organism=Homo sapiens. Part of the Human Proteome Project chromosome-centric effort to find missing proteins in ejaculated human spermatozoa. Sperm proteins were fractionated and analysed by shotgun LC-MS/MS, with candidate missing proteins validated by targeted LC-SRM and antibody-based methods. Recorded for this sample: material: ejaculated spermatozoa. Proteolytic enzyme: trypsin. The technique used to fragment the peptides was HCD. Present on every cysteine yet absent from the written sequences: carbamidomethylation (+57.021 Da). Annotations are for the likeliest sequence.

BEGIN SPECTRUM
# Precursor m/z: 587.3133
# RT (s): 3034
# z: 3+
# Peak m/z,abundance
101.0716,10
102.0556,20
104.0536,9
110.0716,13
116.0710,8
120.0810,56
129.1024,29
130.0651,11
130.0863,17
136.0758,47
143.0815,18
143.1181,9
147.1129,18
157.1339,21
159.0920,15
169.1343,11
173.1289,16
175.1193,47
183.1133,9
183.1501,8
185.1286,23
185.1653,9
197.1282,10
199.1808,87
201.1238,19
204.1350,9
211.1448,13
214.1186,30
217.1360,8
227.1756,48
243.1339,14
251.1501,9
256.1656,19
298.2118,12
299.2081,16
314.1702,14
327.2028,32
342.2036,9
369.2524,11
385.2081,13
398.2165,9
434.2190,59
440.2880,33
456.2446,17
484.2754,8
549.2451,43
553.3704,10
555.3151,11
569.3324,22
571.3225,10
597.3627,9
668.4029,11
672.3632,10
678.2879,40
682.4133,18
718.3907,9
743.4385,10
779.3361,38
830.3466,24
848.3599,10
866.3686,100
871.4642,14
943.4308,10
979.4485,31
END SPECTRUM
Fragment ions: {"imm(E)": 102.0556, "int. AA": 143.0815, "int. LA-CO": 157.1339, "int. LS-CO": 173.1289, "y1": 175.1193, "int. LS-H2O": 183.1133, "int. LA": 185.1286, "a2": 199.1808, "int. LS": 201.1238, "int. AAA": 214.1186, "b2": 227.1756, "int. IE": 243.1339, "int. LAA": 256.1656, "b3": 298.2118, "int. AIE": 314.1702, "int. LAAA": 327.2028, "int. IEV": 342.2036, "b4": 369.2524, "int. AAIE": 385.2081, "y3": 434.2190, "b5": 440.2880, "y4": 549.2451, "b6": 553.3704, "y5": 678.2879, "b7": 682.4133, "y6": 779.3361, "y7-H2O": 848.3599, "y7": 866.3686, "y8": 979.4485}
Sequences that fit:
1) ILAAAIEVLSTEDCVR (firm, 99%)
Molecular formula: C75H130N20O26S | Matched intensity: 62% | Cleavages seen: 13 of 15 | Organism: Homo sapiens | Neutral mass: 1758.918 Da | Stretches of unproven order: C14-V15